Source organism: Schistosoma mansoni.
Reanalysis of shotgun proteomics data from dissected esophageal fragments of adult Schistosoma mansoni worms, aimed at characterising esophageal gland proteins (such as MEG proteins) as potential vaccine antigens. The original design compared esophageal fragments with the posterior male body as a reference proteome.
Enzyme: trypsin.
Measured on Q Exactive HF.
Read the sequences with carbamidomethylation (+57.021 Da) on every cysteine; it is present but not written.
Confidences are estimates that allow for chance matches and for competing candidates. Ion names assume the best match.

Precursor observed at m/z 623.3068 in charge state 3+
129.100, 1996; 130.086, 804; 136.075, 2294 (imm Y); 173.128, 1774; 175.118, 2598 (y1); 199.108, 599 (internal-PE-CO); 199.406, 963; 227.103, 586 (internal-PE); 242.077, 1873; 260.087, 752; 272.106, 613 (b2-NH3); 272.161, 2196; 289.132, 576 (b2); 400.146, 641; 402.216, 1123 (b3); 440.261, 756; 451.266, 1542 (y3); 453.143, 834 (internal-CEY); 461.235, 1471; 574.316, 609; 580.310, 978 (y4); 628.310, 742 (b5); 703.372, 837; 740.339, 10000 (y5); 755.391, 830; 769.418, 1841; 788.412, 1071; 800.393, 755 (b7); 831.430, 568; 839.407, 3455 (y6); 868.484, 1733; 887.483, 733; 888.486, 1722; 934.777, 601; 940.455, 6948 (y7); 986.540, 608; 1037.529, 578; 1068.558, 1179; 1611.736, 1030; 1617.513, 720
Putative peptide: CKIPETAQTVCEYIR (99%)
Mods: only the fixed ones
Elemental formula: C79H130N22O26S2
Theoretical neutral mass: 1866.8968 Da
Bond coverage: 10 of 14
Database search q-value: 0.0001
From protein: DUF3800 domain-containing protein (G4LX23)
Species: Schistosoma mansoni
Order taken from the database: C1-K2, P4-E5, T6-A7, Y13-I14